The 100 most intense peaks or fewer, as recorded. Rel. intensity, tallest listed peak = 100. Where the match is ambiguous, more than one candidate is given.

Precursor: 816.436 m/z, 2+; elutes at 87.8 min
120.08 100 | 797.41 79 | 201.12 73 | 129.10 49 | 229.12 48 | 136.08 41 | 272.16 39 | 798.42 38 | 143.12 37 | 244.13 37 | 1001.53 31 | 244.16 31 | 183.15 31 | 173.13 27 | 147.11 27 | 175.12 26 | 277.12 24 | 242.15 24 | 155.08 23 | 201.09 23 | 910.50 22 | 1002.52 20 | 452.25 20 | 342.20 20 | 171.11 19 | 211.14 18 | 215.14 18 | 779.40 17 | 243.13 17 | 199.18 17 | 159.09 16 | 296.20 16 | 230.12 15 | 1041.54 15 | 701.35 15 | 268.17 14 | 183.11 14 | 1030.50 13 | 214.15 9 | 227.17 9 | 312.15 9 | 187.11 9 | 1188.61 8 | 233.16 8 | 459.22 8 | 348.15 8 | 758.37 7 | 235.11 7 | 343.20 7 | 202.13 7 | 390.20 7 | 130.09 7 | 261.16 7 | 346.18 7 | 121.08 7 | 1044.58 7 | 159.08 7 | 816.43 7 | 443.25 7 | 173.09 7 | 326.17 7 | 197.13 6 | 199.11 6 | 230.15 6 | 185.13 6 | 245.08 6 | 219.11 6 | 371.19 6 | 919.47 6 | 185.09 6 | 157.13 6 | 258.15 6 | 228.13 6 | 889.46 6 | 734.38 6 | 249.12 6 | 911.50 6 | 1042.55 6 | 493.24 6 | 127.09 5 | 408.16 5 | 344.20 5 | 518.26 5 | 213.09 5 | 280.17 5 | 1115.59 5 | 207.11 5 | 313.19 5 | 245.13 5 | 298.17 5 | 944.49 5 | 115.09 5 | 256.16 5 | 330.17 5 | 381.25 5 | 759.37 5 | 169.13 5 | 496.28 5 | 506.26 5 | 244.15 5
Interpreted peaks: immonium F (120.08) | immonium F isotope (121.08) | y1-H2O+ (129.10) | y1-NH3+ (130.09) | a2+ (143.12) | y1+ (147.11) | b2+ (171.11) | a3+ (214.15) | b3+ (242.15) | y2+ (244.16) | IGP internal (268.17) | LLD internal (342.20) | LLD internal isotope (343.20) | AEF internal (348.15) | b4+ (371.19) | IGPL internal (381.25) | EFI internal (390.20) | y4+ (506.26) | b5+ (518.26) | PLLDFD internal (701.35) | y6+ (734.38) | y14-NH3++ (779.40) | y8+ (944.49) | y9+ (1001.53)
Sequences that fit:
1. GIAEFIGPLLDFDPK (highly likely, 95%)
Theoretical neutral mass: 1630.8607 Da
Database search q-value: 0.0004
Order not shown by the fragments: G1-I2, P8-L9, L10-D11, F12-D13
Further peaks fit a co-eluting peptide: LSIEFMIPTFFGTK (2+), giving b2+ (201.12) | b4+ (443.25) | y4+ (452.25) | y7+ (797.41) | y8+ (910.50) | y9+ (1041.54) | y10+ (1188.61)

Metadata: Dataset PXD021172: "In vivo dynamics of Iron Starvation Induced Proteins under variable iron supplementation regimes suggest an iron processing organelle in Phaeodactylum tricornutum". Organism: Phaeodactylum tricornutum. Experimental condition: material: cells. Proteins were digested with trypsin. MS/MS acquired on Q Exactive Plus.